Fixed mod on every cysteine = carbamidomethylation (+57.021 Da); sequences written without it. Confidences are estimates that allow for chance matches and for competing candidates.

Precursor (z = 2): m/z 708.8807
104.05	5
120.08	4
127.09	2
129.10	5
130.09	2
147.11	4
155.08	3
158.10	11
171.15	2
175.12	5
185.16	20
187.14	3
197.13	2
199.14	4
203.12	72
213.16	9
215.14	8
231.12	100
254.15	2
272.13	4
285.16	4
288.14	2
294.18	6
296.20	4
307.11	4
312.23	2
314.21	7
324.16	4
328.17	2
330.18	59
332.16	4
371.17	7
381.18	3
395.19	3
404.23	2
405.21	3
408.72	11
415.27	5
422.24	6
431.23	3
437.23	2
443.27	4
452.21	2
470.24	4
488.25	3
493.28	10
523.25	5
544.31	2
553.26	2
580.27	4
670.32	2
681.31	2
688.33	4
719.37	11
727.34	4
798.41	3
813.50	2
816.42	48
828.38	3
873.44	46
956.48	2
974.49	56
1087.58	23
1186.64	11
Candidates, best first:
1. MVVITGPPEAQFK | firm
Mods: none | Theoretical neutral mass: 1415.7483 Da | Precursor error: -1.0 ppm | Intensity explained: 88% | Bond coverage: 10 of 12 | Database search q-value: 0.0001 | Species: Mus musculus | Measured neutral mass: 1415.747 Da
Marked peaks:
104.05	5 [immonium M]
120.08	4 [immonium F]
127.09	2 [GP-CO internal]
129.10	5 [y1-H2O]
130.09	2 [y1-NH3]
147.11	4 [y1]
155.08	3 [GP internal]
158.10	11 [n/a]
171.15	2 [VV-CO internal]
175.12	5 [n/a]
185.16	20 [VI-CO internal]
187.14	3 [IT-CO internal]
197.13	2 [IT-H2O internal]
199.14	4 [VV internal]
203.12	72 [a2]
213.16	9 [VI internal]
215.14	8 [IT internal]
231.12	100 [b2]
254.15	2 [n/a]
272.13	4 [n/a]
285.16	4 [n/a]
288.14	2 [n/a]
294.18	6 [y2]
296.20	4 [VIT-H2O internal]
307.11	4 [n/a]
312.23	2 [VVI internal]
314.21	7 [VIT internal]
324.16	4 [PPE internal]
328.17	2 [n/a]
330.18	59 [b3]
332.16	4 [n/a]
371.17	7 [n/a]
381.18	3 [GPPE internal]
395.19	3 [PPEA internal]
404.23	2 [y3-H2O]
405.21	3 [y3-NH3]
408.72	11 [y7++]
415.27	5 [a4]
422.24	6 [y3]
431.23	3 [n/a]
437.23	2 [y8++]
443.27	4 [b4]
452.21	2 [n/a]
470.24	4 [n/a]
488.25	3 [n/a]
493.28	10 [y4]
523.25	5 [PPEAQ internal]
544.31	2 [b5]
553.26	2 [n/a]
580.27	4 [n/a]
670.32	2 [PPEAQF internal]
681.31	2 [n/a]
688.33	4 [n/a]
719.37	11 [y6]
727.34	4 [n/a]
798.41	3 [y7-H2O]
813.50	2 [n/a]
816.42	48 [y7]
828.38	3 [n/a]
873.44	46 [y8]
956.48	2 [y9-H2O]
974.49	56 [y9]
1087.58	23 [y10]
1186.64	11 [y11]

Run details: The sample material stems from Mus musculus. Recorded for this sample: strain: E14 mouse embryonic stem cells; material: cell lysate; genotype: stable expression of human PADI4; extract: cyclic peptide pull-down. enzyme=trypsin. Fragmentation was carried out by HCD, with Q Exactive as the instrument.